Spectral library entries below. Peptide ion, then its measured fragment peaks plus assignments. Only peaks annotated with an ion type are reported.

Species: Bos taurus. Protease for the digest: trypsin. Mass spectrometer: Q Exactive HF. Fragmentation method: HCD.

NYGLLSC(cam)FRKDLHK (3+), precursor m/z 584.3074
[147.11,15.9] [y1], [250.12,100.0] [a2], [261.09,5.7] [b2-NH3], [266.16,5.2] [y2-H2O], [267.15,3.1] [y2-NH3], [278.11,24.9] [b2], [284.17,8.8] [y2], [318.11,2.7] [b3-NH3], [335.13,17.1] [b3], [397.26,12.4] [y3],
[431.20,3.1] [b4-NH3], [448.22,2.6] [b4], [595.81,6.2] [y9++], [643.34,5.7] [y10-H2O++], [652.35,10.8] [y10++], [708.89,3.5] [y11++], [728.40,5.4] [y12-H2O++], [737.40,35.1] [y12++], [1190.62,3.4] [y9]
Probability: 99%

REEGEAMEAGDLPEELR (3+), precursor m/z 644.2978
[175.12,100.0] [y1], [288.20,9.9] [y2], [387.20,62.1] [a3], [601.27,9.5] [b5], [672.30,32.8] [b6], [756.42,15.4] [y6], [803.33,18.7] [b7], [928.47,13.5] [y8], [932.39,26.1] [b8], [999.50,9.5] [y9],
[1175.46,16.6] [b11]
Probability: 99%